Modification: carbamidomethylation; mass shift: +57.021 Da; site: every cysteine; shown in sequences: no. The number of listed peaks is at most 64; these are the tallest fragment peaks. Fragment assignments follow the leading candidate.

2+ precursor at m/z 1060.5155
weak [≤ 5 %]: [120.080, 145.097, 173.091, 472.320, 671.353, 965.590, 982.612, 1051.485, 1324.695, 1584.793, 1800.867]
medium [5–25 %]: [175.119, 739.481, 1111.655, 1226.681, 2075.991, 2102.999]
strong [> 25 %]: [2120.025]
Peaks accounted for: immonium F (120.08) | a2 (145.10) | b2 (173.09) | y1 (175.12) | y4 (472.32) | y12^2+ (671.35) | y7 (739.48) | y9-NH3 (965.59) | y9 (982.61) | y10 (1111.66) | y11 (1226.68) | y14 (1584.79) | y16 (1800.87) | precursor (2120.03)
Proposed peptides:
* TAFSENEDDESRPAVALIR: secure
PTMs: none; Chemical formula: C89H142N26O34; Theoretical neutral mass: 2119.0182 Da; Matched intensity: 90%; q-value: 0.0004; Neutral mass: 2119.016 Da; Order not shown by the fragments: T1-A2, S4-E5, N6-E7, S11-R12, P13-V15, A16-I18

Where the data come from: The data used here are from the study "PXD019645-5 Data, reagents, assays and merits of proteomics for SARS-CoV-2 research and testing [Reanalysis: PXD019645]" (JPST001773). Cleavage enzyme: trypsin. Acquired on Orbitrap Fusion Lumos.